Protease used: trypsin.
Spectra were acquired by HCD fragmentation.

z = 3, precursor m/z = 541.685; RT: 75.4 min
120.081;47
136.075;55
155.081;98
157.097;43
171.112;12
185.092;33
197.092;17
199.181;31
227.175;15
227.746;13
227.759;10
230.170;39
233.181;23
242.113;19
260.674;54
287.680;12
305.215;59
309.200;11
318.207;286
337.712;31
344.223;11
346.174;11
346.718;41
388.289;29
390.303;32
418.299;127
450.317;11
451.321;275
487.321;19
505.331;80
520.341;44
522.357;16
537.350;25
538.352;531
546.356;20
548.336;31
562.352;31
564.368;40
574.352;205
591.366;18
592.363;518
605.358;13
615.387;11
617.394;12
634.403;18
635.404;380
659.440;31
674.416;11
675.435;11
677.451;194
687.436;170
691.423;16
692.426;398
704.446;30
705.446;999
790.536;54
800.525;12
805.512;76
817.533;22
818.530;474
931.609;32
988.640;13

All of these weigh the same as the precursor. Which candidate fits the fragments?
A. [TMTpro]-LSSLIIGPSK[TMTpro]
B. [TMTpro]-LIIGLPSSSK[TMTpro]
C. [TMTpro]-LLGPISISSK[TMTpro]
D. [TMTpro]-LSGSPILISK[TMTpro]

A fits best. Matching b and y ions: 14 for A, 3 for B, 3 for C and 5 for D.

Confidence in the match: very strong
Matched peaks: 705.446 -> b_4; 538.352 -> y_2; 592.363 -> b_3; 818.530 -> b_5; 692.426 -> y_4; 635.404 -> y_3; 318.207 -> y_3^2+; 451.321 -> y_1; 574.352 -> b_3-H2O; 677.451 -> a_4; 687.436 -> b_4-H2O; 418.299 -> b_1; 155.081 -> int(GP); 505.331 -> b_2; 805.512 -> y_5; 305.215 -> cleaved tag; 790.536 -> a_5; 260.674 -> y_2-H2O^2+; 520.341 -> y_2-H2O; 157.097 -> int(PS-CO); 346.718 -> y_4^2+; 564.368 -> a_3; 185.092 -> int(PS); 931.609 -> b_6; 390.303 -> a_1; 199.181 -> int(LI-CO); 337.712 -> y_4-H2O^2+; 242.113 -> int(GPS); 487.321 -> b_2-H2O; 227.175 -> int(LI); 988.640 -> b_7; 800.525 -> b_5-H2O; 171.112 -> int(IG); 617.394 -> y_3-H2O; 674.416 -> y_4-H2O; 309.200 -> y_3-H2O^2+